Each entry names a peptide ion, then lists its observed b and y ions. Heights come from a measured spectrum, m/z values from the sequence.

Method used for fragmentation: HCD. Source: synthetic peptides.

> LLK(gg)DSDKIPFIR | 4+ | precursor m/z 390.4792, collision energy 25
#1 914.494 ... 3.0 (b7)
#2 786.399 ... 3.0 (b6)
#3 773.503 ... 1.0 (y6)
#4 666.867 ... 2.0 (y10++)
#5 645.408 ... 6.0 (y5)
#6 562.819 ... 1.0 (b9++)
#7 545.798 ... 16.0 (y9++)
#8 532.324 ... 100.0 (y4)
#9 514.293 ... 3.0 (b8++)
#10 488.285 ... 6.0 (y8++)
#11 482.609 ... 7.0 (y11+++)
#12 469.313 ... 2.0 (b3)
#13 457.751 ... 4.0 (b7++)
#14 444.914 ... 5.0 (y10+++)
#15 444.769 ... 3.0 (y7++)
#16 435.271 ... 16.0 (y3)
#17 387.255 ... 1.0 (y6++)
#18 364.201 ... 1.0 (y9+++)
#19 323.208 ... 2.0 (y5++)
#20 292.674 ... 1.0 (b4++)
#21 288.203 ... 17.0 (y2)
#22 266.666 ... 38.0 (y4++)
#23 235.160 ... 3.0 (b3++)
#24 227.175 ... 10.0 (b2)
#25 175.119 ... 5.0 (y1)

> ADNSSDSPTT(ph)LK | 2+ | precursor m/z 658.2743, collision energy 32
#1 1129.477 ... 10.0 (y10)
#2 1015.434 ... 54.0 (y9)
#3 928.402 ... 100.0 (y8)
#4 841.370 ... 76.0 (y7)
#5 726.343 ... 78.0 (y6)
#6 639.311 ... 78.0 (y5)
#7 441.211 ... 8.0 (y3)
#8 388.146 ... 25.0 (b4)
#9 301.114 ... 44.0 (b3)
#10 260.197 ... 26.0 (y2)
#11 187.071 ... 66.0 (b2)
#12 147.113 ... 65.0 (y1)

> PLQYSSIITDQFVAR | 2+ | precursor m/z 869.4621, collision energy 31
#1 1640.864 ... 4.0 (y14)
#2 1527.780 ... 21.0 (y13)
#3 1399.722 ... 74.0 (y12)
#4 1236.658 ... 82.0 (y11)
#5 1149.626 ... 55.0 (y10)
#6 1062.594 ... 32.0 (y9)
#7 949.510 ... 87.0 (y8)
#8 902.498 ... 3.0 (b8)
#9 836.426 ... 57.0 (y7)
#10 789.414 ... 3.0 (b7)
#11 735.378 ... 16.0 (y6)
#12 676.330 ... 6.0 (b6)
#13 620.352 ... 47.0 (y5)
#14 589.298 ... 8.0 (b5)
#15 502.266 ... 19.0 (b4)
#16 492.293 ... 7.0 (y4)
#17 345.224 ... 6.0 (y3)
#18 339.203 ... 100.0 (b3)
#19 246.156 ... 8.0 (y2)
#20 211.144 ... 41.0 (b2)
#21 175.119 ... 9.0 (y1)

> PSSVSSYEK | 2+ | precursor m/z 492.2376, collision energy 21
#1 886.415 ... 82.0 (y8)
#2 837.362 ... 11.0 (b8)
#3 799.383 ... 100.0 (y7)
#4 712.351 ... 14.0 (y6)
#5 613.283 ... 29.0 (y5)
#6 526.251 ... 7.0 (y4)
#7 458.225 ... 2.0 (b5)
#8 371.193 ... 12.0 (b4)
#9 276.155 ... 2.0 (y2)
#10 272.124 ... 9.0 (b3)
#11 185.092 ... 46.0 (b2)
#12 147.113 ... 17.0 (y1)

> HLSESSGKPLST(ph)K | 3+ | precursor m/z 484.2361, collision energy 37
#1 826.405 ... 15.0 (b8)
#2 698.310 ... 24.0 (b7)
#3 641.289 ... 12.0 (b6)
#4 625.296 ... 13.0 (y5)
#5 554.257 ... 14.0 (b5)
#6 518.775 ... 9.0 (b10++)
#7 467.225 ... 28.0 (b4)
#8 462.233 ... 8.0 (b9++)
#9 338.182 ... 12.0 (b3)
#10 251.150 ... 100.0 (b2)
#11 147.113 ... 36.0 (y1)